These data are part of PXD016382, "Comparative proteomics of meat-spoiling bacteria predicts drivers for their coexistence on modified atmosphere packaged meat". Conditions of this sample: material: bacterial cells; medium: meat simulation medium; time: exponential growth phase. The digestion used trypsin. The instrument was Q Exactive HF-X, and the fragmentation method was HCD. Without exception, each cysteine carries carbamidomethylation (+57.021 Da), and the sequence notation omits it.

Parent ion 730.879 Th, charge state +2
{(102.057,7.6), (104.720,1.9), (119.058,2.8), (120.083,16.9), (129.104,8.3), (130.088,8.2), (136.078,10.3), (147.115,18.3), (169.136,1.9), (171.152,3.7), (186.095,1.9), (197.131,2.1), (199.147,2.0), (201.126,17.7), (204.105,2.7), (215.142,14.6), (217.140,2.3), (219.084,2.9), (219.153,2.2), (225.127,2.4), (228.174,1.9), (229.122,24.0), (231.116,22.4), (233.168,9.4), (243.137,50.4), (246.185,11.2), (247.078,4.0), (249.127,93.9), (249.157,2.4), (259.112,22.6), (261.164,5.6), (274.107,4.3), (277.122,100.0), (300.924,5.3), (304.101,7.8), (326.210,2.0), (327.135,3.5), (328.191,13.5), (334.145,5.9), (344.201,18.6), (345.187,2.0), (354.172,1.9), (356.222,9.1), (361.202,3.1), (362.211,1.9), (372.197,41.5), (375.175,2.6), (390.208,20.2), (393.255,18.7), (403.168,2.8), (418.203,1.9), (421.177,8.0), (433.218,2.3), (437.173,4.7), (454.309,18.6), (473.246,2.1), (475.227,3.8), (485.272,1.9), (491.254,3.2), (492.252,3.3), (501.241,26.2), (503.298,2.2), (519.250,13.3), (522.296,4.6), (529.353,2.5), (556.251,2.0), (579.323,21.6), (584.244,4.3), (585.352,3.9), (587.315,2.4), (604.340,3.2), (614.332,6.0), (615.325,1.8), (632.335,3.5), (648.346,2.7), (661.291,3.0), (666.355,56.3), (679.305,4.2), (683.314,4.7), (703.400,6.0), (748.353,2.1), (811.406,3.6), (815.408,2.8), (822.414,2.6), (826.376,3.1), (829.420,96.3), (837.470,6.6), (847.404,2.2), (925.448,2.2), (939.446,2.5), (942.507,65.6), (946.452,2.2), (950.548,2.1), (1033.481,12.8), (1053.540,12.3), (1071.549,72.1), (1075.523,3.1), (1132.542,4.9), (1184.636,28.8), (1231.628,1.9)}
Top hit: EFIELYSGEFVK - almost certain, 99%
Modifications: none | Elemental formula: C70H101N13O21 | Intensity explained: 76% | Bond coverage: 10 of 11 | Order not shown by the fragments: E1-F2
Fragment annotation: a1 at 102.057; immonium F at 120.083; y1-H2O at 129.104; y1-NH3 at 130.088; immonium Y at 136.078; y1 at 147.115; IE-CO internal at 215.142; IE-H2O internal at 225.127; y2-H2O at 228.174; FI-CO internal at 233.168; IE internal at 243.137; y2 at 246.185; a2 at 249.127; b2-H2O at 259.112; FI internal at 261.164; SGE internal at 274.107; b2 at 277.122; GEF internal at 334.145; IEL internal at 356.222; a3 at 362.211; b3-H2O at 372.197; b3 at 390.208; y3 at 393.255; SGEF internal at 421.177; YSGE internal at 437.173; a4 at 491.254; b4-H2O at 501.241; b4 at 519.250; y4 at 522.296; y5 at 579.323; a5 at 604.340; b5-H2O at 614.332; b5 at 632.335; y6-H2O at 648.346; y6 at 666.355; y7-H2O at 811.406; y7 at 829.420; y8 at 942.507; y9-H2O at 1053.540; y9 at 1071.549; y10 at 1184.636
Likely also present: DIVVSMDDMPPLK (2+), giving b2 at 229.122; b3 at 328.191; y4 at 454.309; y5 at 585.352; y7 at 815.408; y8 at 946.452; y9 at 1033.481; y11 at 1231.628